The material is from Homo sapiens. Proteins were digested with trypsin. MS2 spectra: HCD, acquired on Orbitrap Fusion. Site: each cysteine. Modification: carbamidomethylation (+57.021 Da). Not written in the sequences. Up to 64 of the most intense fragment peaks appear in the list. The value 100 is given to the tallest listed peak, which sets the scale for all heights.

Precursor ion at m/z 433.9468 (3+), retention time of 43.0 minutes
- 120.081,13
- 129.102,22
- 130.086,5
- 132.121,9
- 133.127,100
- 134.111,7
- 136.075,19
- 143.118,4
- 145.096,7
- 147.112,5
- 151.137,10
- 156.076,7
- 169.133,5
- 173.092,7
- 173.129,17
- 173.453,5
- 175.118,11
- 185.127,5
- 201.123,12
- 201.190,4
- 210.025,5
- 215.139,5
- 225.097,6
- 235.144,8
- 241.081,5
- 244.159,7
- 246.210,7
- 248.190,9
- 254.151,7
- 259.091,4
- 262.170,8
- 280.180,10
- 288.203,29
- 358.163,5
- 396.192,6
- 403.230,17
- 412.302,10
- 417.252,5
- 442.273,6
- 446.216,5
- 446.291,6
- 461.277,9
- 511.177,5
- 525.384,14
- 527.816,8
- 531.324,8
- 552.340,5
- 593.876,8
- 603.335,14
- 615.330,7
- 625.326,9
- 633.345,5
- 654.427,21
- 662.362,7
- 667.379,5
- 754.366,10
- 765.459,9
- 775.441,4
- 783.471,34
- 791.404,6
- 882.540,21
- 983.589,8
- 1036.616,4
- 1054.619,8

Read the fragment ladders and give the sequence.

For precursor m/z 433.9468 and charge 3+: neutral mass 1298.819 Da.

Here is the y series, read from the C-terminus and starting from water plus a proton (19.018):
y1 151.137: +132.119 = K(+4.03)
y2 280.180: +129.043 = E
y3 412.302: +132.122 = K(+4.03)
y4 525.384: +113.082 = L/I
y5 654.427: +129.043 = E
y6 783.471: +129.044 = E
y7 882.540: +99.069 = V
y8 983.589: +101.049 = T
y9 1054.619: +71.030 = A
Interval from the last y ion to the full peptide (MH+): 245.21 = an unread stretch

In the b series, reading runs from the N-terminus and begins at a proton (1.007):
b? 246.210: +245.203 = an unread stretch
b? 775.441: +529.231 = an unread stretch

What the steps support is [245.203]ATVEELK[Label:2H(4)]EK[Label:2H(4)]; they leave the rest open. Any L could be I.

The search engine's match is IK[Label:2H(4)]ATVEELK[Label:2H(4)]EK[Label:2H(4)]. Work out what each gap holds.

245.203 Da is IK[Label:2H(4)], whose residues add up to 245.204.
The whole peptide comes to 1298.820 Da, against 1298.819 measured.

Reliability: secure
Peak assignments: y1-H2O (133.127); y1-NH3 (134.111); y1 (151.137); b2 (246.210); y2-H2O (262.170); y2 (280.180); int VEE (358.163); y3 (412.302); y4 (525.384); y9^2+ (527.816); y10^2+ (593.876); y5 (654.427); y6-H2O (765.459); b7 (775.441); y6 (783.471); y7 (882.540); y8 (983.589); y9-H2O (1036.616); y9 (1054.619)